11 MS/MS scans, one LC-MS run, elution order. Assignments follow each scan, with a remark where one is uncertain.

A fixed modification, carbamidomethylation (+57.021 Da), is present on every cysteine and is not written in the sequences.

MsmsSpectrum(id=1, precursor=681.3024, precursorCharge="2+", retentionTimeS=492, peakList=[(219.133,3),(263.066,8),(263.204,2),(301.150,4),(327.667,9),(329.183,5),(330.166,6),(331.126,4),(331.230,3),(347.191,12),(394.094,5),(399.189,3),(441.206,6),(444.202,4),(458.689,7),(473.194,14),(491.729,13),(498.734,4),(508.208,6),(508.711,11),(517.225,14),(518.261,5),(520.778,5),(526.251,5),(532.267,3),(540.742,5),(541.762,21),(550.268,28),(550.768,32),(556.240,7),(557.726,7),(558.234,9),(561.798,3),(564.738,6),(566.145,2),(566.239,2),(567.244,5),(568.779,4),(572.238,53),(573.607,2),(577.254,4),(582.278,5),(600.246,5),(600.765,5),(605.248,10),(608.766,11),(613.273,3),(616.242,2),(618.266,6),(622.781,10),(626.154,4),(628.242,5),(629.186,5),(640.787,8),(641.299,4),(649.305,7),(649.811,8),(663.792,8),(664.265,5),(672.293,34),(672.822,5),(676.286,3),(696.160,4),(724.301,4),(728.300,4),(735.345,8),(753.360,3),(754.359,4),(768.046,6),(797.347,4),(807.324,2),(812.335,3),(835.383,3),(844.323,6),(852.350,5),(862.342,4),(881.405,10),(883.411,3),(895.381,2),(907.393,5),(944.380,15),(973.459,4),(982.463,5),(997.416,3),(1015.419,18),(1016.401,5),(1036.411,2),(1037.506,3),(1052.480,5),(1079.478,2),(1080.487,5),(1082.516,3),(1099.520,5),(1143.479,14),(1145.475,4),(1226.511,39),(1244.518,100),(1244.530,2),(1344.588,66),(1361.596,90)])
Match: unknown
Observed mass: 1360.590 Da

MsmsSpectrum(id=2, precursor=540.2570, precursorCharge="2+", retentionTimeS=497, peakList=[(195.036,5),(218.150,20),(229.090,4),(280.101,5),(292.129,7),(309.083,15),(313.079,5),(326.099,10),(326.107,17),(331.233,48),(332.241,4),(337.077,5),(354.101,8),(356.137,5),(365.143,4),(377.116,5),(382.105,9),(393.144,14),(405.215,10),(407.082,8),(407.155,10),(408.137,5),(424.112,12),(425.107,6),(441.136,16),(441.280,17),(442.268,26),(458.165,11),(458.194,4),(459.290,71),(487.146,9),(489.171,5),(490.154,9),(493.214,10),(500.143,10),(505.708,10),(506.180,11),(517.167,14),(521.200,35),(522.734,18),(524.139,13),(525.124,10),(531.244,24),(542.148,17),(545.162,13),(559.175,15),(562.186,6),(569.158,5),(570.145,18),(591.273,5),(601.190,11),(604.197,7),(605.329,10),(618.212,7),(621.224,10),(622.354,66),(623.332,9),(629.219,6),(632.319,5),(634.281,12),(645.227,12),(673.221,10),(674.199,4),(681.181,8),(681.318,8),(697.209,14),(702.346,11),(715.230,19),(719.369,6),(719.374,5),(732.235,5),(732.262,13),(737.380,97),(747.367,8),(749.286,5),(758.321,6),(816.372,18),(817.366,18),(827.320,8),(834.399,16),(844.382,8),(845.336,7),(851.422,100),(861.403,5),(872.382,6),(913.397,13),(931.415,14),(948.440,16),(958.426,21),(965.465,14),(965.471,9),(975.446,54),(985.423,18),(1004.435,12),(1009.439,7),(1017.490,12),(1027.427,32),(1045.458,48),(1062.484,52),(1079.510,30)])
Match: not identified
Observed mass: 1078.499 Da

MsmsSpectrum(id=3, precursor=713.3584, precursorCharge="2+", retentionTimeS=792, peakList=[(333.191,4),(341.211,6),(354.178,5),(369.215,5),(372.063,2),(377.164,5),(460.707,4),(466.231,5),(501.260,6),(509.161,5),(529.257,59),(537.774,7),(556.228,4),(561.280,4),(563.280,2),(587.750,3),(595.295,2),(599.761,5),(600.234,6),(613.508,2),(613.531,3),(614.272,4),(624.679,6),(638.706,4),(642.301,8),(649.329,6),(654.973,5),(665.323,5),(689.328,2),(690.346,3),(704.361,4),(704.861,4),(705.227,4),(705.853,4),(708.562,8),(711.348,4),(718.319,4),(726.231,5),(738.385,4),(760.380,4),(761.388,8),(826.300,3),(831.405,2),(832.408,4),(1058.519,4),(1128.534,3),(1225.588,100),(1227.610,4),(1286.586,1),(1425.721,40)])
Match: unknown
Observed mass: 1424.702 Da

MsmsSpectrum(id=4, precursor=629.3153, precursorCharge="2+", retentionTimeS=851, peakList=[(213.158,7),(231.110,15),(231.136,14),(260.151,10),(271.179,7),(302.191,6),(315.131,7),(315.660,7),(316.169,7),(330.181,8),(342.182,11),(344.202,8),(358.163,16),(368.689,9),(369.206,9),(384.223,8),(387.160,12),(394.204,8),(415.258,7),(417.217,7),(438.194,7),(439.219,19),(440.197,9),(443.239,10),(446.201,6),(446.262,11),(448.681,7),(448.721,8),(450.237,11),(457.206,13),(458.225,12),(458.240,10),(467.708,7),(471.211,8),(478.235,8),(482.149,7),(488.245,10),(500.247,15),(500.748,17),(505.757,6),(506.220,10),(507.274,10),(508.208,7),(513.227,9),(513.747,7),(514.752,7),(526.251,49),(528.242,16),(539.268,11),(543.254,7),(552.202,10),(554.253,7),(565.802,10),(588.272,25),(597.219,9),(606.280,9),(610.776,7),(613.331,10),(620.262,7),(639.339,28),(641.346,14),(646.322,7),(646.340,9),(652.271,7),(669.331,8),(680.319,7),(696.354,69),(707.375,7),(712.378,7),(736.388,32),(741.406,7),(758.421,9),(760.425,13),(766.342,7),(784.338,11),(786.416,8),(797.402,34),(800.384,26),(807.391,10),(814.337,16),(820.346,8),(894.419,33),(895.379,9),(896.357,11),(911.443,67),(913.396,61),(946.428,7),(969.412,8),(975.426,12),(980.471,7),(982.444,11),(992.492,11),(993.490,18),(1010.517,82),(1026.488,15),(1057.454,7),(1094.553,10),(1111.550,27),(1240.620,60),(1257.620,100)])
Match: no confident match
Observed mass: 1256.616 Da

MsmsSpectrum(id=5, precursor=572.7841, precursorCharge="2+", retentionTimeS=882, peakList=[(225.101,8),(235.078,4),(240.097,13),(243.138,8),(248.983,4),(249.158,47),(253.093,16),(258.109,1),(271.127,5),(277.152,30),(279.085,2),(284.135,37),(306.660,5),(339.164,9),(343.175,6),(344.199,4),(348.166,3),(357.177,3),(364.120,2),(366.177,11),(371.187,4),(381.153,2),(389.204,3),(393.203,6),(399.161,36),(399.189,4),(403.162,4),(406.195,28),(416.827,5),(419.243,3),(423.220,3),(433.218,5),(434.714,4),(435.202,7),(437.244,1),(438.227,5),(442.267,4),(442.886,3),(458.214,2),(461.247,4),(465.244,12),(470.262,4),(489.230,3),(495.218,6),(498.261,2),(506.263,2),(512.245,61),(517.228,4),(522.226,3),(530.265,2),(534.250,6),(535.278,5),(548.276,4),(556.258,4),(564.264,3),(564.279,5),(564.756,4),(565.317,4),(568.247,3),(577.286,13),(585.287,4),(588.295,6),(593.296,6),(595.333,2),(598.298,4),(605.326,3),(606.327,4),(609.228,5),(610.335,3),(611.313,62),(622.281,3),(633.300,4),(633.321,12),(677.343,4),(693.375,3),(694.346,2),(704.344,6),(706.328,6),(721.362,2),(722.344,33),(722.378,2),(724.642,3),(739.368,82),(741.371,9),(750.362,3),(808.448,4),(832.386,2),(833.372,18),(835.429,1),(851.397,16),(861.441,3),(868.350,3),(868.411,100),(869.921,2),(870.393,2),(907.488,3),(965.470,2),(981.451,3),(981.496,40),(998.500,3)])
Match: unknown
Observed mass: 1143.554 Da

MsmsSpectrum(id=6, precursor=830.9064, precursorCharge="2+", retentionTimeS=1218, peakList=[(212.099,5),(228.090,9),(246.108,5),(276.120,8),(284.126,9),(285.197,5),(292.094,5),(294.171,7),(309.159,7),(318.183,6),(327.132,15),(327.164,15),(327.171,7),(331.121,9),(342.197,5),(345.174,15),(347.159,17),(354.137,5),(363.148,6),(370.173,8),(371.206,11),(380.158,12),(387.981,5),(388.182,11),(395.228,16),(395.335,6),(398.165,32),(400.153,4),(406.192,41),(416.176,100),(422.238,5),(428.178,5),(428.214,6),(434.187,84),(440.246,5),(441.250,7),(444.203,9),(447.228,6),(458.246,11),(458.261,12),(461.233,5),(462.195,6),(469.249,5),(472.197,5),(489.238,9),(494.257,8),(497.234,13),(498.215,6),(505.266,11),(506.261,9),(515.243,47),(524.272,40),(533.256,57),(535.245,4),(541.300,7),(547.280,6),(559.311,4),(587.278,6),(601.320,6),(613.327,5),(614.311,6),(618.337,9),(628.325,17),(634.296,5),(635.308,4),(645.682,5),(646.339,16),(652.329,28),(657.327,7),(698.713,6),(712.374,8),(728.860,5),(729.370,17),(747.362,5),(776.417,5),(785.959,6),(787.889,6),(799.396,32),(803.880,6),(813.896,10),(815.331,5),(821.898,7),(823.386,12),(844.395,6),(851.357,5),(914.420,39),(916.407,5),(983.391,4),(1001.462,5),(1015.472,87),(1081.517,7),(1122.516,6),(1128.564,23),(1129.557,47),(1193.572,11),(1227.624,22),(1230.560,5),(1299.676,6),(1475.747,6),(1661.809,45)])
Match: no confident match
Observed mass: 1659.798 Da

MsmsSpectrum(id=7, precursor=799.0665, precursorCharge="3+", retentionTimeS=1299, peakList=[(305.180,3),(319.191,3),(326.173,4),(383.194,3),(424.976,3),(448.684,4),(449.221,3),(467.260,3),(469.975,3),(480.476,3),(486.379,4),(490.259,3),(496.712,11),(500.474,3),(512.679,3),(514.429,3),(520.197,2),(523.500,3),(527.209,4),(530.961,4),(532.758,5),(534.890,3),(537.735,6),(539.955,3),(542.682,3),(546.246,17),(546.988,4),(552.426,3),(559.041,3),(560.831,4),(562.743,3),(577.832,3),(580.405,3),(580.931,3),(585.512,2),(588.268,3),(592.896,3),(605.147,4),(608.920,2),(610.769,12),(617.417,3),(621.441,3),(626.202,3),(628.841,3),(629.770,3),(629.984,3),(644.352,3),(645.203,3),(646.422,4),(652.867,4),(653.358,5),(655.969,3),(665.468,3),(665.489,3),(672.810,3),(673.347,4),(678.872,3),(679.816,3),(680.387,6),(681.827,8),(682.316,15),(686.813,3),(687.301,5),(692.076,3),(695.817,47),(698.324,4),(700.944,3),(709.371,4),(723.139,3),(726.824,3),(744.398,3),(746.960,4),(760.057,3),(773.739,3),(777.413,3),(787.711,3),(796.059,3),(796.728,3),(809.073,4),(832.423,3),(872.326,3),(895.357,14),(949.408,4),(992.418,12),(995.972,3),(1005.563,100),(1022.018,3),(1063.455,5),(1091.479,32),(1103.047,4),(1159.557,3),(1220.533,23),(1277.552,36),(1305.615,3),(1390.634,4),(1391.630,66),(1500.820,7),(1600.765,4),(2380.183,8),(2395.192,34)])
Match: unidentified
Observed mass: 2394.178 Da

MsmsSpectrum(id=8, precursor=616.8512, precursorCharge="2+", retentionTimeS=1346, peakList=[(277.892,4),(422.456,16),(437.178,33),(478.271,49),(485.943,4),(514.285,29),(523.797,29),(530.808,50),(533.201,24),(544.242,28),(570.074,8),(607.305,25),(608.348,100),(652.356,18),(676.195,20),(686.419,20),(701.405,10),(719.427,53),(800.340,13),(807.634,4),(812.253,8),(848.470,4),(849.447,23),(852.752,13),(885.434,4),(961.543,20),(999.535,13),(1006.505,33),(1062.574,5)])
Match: none found
Observed mass: 1231.688 Da

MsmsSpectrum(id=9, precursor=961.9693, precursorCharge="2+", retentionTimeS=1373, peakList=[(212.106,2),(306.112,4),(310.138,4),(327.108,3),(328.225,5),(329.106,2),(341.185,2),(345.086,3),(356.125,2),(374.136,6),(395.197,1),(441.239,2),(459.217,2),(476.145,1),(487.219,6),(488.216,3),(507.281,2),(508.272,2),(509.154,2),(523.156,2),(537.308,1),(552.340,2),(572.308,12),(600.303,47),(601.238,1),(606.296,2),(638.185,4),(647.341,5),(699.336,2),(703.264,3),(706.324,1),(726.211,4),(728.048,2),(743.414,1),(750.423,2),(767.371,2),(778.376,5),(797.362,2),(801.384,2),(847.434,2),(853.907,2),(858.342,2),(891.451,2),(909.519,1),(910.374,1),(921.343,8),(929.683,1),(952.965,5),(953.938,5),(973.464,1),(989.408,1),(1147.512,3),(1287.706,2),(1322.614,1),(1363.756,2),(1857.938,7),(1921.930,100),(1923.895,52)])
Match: no reliable match
Observed mass: 1921.924 Da

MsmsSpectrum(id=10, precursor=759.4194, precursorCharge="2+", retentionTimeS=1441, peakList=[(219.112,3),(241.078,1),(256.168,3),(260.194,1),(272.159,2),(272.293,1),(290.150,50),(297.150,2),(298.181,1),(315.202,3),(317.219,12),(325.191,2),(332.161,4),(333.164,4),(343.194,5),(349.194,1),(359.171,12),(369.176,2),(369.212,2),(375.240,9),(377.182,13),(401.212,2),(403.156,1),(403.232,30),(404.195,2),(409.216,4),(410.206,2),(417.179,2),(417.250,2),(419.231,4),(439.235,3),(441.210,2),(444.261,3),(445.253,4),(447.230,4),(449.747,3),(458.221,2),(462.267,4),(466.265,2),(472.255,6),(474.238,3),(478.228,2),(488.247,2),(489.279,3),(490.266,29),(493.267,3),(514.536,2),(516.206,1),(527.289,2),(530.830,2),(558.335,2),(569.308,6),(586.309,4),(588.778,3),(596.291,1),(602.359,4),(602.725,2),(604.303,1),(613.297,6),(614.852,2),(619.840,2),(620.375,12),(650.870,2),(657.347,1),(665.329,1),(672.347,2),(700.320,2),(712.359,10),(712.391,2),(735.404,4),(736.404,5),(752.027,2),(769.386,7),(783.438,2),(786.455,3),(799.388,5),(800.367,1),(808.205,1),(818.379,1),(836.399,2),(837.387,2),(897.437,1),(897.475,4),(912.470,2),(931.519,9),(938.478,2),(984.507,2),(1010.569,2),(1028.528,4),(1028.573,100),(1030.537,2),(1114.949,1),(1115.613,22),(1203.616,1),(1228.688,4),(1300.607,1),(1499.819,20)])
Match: unknown
Observed mass: 1516.824 Da

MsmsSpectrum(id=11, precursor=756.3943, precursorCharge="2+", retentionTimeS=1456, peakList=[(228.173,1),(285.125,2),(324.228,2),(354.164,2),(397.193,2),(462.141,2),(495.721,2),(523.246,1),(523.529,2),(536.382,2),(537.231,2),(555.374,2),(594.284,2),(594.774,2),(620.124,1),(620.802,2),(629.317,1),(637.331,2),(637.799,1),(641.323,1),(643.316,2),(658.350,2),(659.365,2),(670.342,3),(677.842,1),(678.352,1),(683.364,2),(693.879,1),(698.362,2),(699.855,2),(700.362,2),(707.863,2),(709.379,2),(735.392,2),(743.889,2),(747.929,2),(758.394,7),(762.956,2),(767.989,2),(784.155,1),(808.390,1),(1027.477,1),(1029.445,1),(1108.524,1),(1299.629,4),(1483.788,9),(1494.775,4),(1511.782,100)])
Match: unassigned
Observed mass: 1510.774 Da

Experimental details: The specimen is from Saccharomyces cerevisiae. Recorded for this sample: strain: BY4741; material: isolated vacuoles; genotype: wild type; time: stationary phase. The enzyme used for digestion was trypsin.